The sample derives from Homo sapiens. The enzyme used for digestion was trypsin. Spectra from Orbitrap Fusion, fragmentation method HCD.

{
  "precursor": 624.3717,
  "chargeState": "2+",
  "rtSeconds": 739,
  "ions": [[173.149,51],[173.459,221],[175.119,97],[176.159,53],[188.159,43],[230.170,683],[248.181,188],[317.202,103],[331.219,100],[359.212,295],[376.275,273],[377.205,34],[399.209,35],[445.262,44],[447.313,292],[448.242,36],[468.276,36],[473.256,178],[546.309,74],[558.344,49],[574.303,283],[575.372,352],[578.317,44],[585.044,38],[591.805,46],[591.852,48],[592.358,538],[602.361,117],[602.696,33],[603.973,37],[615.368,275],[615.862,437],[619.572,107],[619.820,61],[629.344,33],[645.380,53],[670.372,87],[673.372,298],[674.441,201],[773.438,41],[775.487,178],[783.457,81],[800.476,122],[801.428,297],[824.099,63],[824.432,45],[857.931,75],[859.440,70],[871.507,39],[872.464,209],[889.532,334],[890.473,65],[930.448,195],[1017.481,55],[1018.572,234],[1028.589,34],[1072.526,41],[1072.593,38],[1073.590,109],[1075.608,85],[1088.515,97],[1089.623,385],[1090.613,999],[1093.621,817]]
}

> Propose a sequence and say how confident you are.
[TMT6plex]-ENTVQAK[TMT6plex], 99%

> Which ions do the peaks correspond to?
ion	m/z
y1	376.275
y2	447.313
y3	575.372
y4	674.441
y5	775.487
y6	889.532
b1	359.212
b2	473.256
b3	574.303
b4	673.372
b5	801.428
b6	872.464
y3-NH3	558.344
a1	331.219
a3	546.309
a4	645.380
a5	773.438
p-H2O²⁺	615.368
p-NH3²⁺	615.862
intact tag	230.170

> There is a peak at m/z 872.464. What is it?
Ion: b6. m/z: 872.464. Corresponds to the first 6 residues (ENTVQA), charge 1+.

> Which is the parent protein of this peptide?
Protein PROCA1 (PROCA1, Q8NCQ7), residues 332 to 338.

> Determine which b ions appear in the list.
b1, b2, b3, b4, b5 and b6.

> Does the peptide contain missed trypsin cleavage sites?
None.